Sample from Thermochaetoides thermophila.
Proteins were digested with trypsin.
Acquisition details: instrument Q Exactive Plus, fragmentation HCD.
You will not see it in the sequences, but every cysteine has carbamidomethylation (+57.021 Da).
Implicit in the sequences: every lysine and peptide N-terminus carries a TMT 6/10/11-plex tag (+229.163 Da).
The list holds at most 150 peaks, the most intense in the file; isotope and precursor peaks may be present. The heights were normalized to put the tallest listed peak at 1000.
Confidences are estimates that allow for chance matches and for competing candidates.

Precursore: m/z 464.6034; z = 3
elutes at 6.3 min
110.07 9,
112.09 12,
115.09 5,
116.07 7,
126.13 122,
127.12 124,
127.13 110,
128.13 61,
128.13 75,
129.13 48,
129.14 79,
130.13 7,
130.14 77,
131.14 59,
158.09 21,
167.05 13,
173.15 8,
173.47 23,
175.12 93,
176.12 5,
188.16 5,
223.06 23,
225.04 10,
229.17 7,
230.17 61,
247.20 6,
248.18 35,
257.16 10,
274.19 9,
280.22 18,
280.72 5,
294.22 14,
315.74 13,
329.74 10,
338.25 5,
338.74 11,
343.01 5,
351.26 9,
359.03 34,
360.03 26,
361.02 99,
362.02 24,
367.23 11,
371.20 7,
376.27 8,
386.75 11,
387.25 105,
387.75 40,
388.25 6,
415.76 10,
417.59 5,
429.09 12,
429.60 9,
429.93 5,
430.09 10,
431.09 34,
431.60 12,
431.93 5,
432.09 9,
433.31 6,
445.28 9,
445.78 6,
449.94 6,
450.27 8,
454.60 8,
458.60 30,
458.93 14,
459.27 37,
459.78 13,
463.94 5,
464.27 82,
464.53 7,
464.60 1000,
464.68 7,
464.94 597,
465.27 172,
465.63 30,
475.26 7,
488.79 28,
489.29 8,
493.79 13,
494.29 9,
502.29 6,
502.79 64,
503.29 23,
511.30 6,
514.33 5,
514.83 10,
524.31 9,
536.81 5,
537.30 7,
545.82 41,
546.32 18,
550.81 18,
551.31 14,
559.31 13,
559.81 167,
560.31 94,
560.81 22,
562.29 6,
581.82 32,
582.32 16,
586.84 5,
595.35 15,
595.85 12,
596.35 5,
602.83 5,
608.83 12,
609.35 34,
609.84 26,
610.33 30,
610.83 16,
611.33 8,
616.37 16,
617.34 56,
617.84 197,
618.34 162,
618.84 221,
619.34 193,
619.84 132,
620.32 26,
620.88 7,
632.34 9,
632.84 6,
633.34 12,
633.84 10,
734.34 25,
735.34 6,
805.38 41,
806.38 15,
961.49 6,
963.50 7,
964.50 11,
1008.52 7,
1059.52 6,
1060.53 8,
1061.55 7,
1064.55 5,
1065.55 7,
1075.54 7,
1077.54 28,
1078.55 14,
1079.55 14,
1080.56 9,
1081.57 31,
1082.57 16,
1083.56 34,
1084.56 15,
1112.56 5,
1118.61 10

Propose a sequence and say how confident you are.
KADGSSNVR (prob. 99%)

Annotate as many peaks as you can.
m/z 464.60: parent+++
m/z 464.94: parent+++ M+1
m/z 465.27: parent+++ M+2
m/z 559.81: b7++
m/z 127.12: reporter
m/z 126.13: reporter
m/z 127.13: reporter
m/z 387.25: b3++
m/z 560.31: b7++ M+1
m/z 175.12: y1
m/z 129.14: reporter
m/z 130.14: reporter
m/z 128.13: reporter
m/z 502.79: b6++
m/z 230.17: intact tag
m/z 128.13: reporter
m/z 131.14: reporter
m/z 129.13: reporter
m/z 805.38: y8
m/z 387.75: b3++ M+1
m/z 459.27: b5++
m/z 609.35: b8++
m/z 458.60: parent-H2O+++
m/z 609.84: b8++ M+1
m/z 734.34: y7
m/z 503.29: b6++ M+1
m/z 560.81: b7++ M+2
m/z 158.09: y1-NH3
m/z 550.81: b7-H2O++
m/z 806.38: y8 M+1
m/z 294.22: b1++
m/z 458.93: parent-H2O+++ M+1
m/z 551.31: b7-H2O++ M+1
m/z 493.79: b6-H2O++
m/z 459.78: b5++ M+1
m/z 112.09: imm. R-NH3
m/z 415.76: b4++
m/z 257.16: y2-NH3
m/z 329.74: b2++
m/z 1118.61: b7
m/z 274.19: y2
m/z 494.29: b6-H2O++ M+1
m/z 450.27: b5-H2O++
m/z 371.20: y3-NH3
m/z 475.26: y4
m/z 130.13: reporter
m/z 562.29: y5
m/z 388.25: b3++ M+2
m/z 735.34: y7 M+1
m/z 176.12: y1 M+1

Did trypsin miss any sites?
After K1; 1 in total.

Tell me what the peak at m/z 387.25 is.
The identity of the m/z 387.25 peak is b3++: the first 3 residues (KAD), charge 2+.